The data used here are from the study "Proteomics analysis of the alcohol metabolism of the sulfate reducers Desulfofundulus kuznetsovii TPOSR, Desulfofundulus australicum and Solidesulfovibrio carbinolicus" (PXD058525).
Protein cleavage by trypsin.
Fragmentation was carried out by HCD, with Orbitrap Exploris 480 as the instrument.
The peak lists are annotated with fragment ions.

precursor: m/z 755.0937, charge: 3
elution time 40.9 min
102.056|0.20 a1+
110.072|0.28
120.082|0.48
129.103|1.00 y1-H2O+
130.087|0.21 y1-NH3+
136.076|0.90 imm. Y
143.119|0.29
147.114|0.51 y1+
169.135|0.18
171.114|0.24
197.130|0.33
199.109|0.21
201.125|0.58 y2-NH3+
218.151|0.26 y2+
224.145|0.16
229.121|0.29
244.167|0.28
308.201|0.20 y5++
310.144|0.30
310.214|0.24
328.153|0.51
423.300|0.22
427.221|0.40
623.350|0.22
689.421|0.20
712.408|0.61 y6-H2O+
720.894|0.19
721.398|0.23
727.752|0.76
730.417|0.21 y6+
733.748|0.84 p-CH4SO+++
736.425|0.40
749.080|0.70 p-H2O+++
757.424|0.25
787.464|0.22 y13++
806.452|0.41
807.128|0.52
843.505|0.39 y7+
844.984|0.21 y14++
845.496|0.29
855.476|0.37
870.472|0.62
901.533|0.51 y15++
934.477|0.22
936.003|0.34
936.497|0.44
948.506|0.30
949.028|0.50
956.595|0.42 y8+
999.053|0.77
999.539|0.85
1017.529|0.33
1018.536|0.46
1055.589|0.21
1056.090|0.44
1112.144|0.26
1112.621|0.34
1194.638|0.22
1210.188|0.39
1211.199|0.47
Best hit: EGM(ox)KLDYVIEILLDRQIAK
Chance of being right: 0.90
Mods: oxidation on M3; Bond coverage: 9 of 18; Neutral mass: 2262.259 Da